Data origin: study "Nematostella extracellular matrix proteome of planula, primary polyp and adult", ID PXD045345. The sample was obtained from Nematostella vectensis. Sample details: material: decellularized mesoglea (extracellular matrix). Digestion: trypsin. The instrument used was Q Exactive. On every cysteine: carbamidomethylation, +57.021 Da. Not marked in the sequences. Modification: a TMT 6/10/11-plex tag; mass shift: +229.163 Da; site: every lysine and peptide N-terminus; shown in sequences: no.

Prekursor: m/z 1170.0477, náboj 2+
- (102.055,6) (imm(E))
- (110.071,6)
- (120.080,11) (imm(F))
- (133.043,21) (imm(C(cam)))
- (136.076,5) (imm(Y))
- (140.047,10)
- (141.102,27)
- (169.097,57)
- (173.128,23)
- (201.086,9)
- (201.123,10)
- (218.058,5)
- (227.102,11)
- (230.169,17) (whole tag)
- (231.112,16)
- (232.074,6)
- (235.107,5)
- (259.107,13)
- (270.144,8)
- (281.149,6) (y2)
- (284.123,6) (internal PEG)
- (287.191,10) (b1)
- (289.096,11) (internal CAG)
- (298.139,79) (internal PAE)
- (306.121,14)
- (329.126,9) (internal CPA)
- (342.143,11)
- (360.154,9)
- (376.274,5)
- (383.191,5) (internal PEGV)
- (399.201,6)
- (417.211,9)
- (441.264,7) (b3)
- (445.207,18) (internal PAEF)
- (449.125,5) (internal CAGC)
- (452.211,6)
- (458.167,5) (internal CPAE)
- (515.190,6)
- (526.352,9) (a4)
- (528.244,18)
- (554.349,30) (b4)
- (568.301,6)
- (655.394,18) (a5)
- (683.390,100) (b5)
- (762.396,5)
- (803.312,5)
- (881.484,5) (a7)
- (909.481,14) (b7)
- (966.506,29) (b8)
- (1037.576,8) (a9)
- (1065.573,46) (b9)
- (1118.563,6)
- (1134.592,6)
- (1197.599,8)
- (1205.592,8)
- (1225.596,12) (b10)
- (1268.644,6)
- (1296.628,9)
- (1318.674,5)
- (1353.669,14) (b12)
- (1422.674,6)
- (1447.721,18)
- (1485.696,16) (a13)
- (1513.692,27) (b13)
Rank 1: GPGLEPEGVCAGCPAEFTVY (firm, 99%)
PTMs: only the fixed ones
Share of listed intensity explained: 59%
Bond coverage: 11 of 19
Protein: Calponin-homology (CH) domain-containing protein (NEMVEDRAFT_v1g239614, A7RNL3)
Organism: Nematostella vectensis
Observed mass: 2338.081 Da
Specificity: one end was not made by the enzyme
Stretches of unproven order: P2-G3, P6-E7, A11-G12, P14-T18, V19-Y20